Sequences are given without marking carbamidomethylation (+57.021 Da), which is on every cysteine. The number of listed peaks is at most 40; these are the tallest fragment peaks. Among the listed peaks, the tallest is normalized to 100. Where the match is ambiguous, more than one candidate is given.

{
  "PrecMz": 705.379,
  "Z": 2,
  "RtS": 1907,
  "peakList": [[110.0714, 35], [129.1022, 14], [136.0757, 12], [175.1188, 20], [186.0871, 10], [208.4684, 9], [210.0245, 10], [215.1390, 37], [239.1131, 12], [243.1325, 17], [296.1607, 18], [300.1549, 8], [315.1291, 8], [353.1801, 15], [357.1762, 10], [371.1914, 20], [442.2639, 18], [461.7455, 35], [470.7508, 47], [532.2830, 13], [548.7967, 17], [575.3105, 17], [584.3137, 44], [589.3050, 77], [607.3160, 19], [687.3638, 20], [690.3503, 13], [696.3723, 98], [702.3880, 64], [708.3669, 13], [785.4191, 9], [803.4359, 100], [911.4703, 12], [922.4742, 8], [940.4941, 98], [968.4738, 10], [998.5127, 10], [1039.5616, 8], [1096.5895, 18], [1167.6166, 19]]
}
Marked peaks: 175.1188 is y1, 532.2830 is y6, 589.3050 is y7, 702.3880 is y8, 803.4359 is y9, 940.4941 is y10, 470.7508 is y10^2, 1039.5616 is y11, 1096.5895 is y12, 548.7967 is y12^2, 1167.6166 is y13, 584.3137 is y13^2, 243.1325 is b2, 371.1914 is b4, 607.3160 is b6, 708.3669 is b7, 785.4191 is y9-H2O, 461.7455 is y10-H2O^2, 575.3105 is y13-H2O^2, 296.1607 is b3-H2O, 353.1801 is b4-H2O, 690.3503 is b7-H2O, 215.1390 is a2, 696.3723 is p-H2O^2, 239.1131 is HT internal, 110.0714 is imm. H
Candidate: EIAGVHTLGGGGVSR
Confidence: confident, 99%
Mods: none
Monoisotopic mass: 1408.7423 Da
Explained intensity: 84%
Cleavages seen: 9 of 14
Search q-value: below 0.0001
Protein's organism: Amycolatopsis mediterranei
Neutral mass: 1408.743 Da

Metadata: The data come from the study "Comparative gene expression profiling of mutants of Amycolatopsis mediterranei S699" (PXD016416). Sample from Amycolatopsis mediterranei S699. The sample: material: cells. The digestion used trypsin. The data come from Q Exactive.